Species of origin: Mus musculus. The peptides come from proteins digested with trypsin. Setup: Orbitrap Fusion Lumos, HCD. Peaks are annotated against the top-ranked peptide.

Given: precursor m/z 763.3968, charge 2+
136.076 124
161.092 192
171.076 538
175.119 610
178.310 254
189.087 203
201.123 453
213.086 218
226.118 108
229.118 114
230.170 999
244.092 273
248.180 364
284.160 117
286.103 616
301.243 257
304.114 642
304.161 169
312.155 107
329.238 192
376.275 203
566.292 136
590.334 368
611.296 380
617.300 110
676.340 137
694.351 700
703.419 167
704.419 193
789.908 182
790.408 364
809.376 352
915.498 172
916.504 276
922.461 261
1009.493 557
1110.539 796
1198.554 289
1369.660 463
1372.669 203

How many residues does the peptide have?
Residues: 11.

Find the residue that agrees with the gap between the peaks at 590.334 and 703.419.
The difference is 113.085, which corresponds to leucine or isoleucine (L/I), residue mass 113.084.

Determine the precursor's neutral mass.
The m/z less the proton mass (1.00728), all multiplied by 2, is 1524.779 Da.

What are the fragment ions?
imm. Y 136.076
y1 175.119
cleaved tag 230.170
a1 301.243
b1 329.238
b4 590.334
y4 611.296
b5 703.419
b7 915.498

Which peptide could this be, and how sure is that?
[+229.1629]-VSSSLPDIC[+57.0215]YR
Certainty: 99%

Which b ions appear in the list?
b1, b4, b5 and b7.